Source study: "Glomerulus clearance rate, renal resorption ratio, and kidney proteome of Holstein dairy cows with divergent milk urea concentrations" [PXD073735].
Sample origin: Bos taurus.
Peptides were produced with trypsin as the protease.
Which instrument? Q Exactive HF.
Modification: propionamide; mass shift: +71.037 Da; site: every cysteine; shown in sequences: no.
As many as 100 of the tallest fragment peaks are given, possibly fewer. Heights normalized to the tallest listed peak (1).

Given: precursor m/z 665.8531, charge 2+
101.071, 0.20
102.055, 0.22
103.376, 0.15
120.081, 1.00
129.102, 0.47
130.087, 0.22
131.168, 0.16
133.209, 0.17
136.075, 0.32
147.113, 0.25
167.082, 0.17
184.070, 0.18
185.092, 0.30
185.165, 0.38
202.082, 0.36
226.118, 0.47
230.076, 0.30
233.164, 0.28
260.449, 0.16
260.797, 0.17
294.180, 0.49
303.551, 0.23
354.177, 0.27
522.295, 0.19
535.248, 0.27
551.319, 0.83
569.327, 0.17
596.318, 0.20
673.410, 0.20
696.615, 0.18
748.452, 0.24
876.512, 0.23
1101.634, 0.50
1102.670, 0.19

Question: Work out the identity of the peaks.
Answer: 147.11 -> y1 +K | 294.18 -> y2 +F | 522.30 -> y4 +LD | 748.45 -> y6 +LL | 876.51 -> y7 +Q | 1101.63 -> y9 +PQ | 551.32 -> y9^2 | 230.08 -> b2 +ND | 129.10 -> y1-H2O | 130.09 -> y1-NH3 | 202.08 -> a2 | 226.12 -> PQ internal | 354.18 -> PQQ internal | 101.07 -> imm(Q) | 120.08 -> imm(F)

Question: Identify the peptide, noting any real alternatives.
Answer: NDPQQLLLDFK (very strong)

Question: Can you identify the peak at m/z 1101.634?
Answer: That peak, m/z 1101.634, is y9: the last 9 residues (PQQLLLDFK), charge 1+.

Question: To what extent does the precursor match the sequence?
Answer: Using the theoretical m/z of 665.8537, one obtains an error of -0.9 ppm.

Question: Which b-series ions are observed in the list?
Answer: b2.

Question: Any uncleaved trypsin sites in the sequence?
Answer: No missed cleavages.